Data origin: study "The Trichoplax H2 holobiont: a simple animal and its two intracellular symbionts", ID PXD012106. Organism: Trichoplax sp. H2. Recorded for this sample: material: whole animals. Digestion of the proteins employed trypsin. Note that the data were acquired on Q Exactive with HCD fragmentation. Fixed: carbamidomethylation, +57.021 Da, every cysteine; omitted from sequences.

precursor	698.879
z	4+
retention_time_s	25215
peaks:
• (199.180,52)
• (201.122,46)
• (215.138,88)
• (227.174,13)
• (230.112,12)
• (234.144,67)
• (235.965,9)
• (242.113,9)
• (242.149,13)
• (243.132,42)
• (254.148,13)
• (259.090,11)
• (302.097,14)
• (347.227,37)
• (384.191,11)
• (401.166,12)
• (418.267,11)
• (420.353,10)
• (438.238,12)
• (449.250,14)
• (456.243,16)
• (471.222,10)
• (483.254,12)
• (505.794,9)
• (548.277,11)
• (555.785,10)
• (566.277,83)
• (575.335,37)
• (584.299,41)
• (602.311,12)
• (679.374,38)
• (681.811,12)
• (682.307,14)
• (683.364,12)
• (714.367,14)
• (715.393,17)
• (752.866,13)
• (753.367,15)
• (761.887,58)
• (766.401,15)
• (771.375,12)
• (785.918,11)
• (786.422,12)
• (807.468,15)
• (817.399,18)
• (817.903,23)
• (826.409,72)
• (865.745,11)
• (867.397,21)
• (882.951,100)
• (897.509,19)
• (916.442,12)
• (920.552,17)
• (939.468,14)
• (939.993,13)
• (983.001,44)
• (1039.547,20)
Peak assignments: y2+ +SK at 234.144, y3+ +L at 347.227, y4+ +A at 418.267, y6+ +NF at 679.374, y7+ +K at 807.468, y8+ +L at 920.552, y10++ +TQ at 575.335, y13++ +EED at 761.887, y14++ +E at 826.409, y15++ +L at 882.951, y17++ +SL at 983.001, y18++ +I at 1039.547, b2+ +TL at 215.138, b7+ at 602.311, b8+ +I at 715.393, y4-NH3++ at 201.122, y13-NH3++ at 753.367, y14-H2O++ at 817.399, y14-NH3++ at 817.903, b5-H2O+ at 456.243, b7-H2O+ at 584.299, b10-H2O+ at 897.509, II-CO internal at 199.180, II internal at 227.174, TQ internal at 230.112, QL internal at 242.149, LE internal at 243.132, EE internal at 259.090
Top candidate: TLTSAAGIISLLEEEDTQLKNFALSK (very strong)
PTMs: none; Elemental formula: C123H206N30O43; Intensity explained: 69%; Cleavages seen: 14 of 25; Protein match: 26S proteasome non-ATPase regulatory subunit 1 (TRIADDRAFT_64198, B3S5N5); Protein positions: 2-27